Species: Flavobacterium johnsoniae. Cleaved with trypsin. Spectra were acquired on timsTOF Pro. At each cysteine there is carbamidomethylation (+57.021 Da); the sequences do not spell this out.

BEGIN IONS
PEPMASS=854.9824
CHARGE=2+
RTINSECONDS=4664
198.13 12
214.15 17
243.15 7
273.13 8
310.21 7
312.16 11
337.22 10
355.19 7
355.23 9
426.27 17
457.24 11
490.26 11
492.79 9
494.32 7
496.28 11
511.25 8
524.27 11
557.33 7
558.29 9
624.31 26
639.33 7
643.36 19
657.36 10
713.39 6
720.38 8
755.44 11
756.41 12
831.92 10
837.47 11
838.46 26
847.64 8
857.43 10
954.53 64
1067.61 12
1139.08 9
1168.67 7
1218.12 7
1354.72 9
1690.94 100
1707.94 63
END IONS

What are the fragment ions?
y3 (457.24); y5 (657.36); y8 (954.53); y9 (1067.61); y10 (1168.67); y12 (1354.72); b3 (355.23); b4 (426.27); b7 (755.44); b3-H2O (337.22); b5-NH3 (524.27); b8-H2O (838.46); a2 (214.15)

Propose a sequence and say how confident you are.
QILADTITPVSIYFK
Est. probability: 99%

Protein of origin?
Anthranilate synthase component 1 (BKM63_00465, A0A1J7BYM8), residues 12 to 26; it is shared, with other genes numbering 1.

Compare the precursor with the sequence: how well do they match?
m/z (calc) = 854.9796; error = +3.2 ppm.

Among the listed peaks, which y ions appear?
y3, y5, y8, y9, y10 and y12.

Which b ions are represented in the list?
b3, b4 and b7.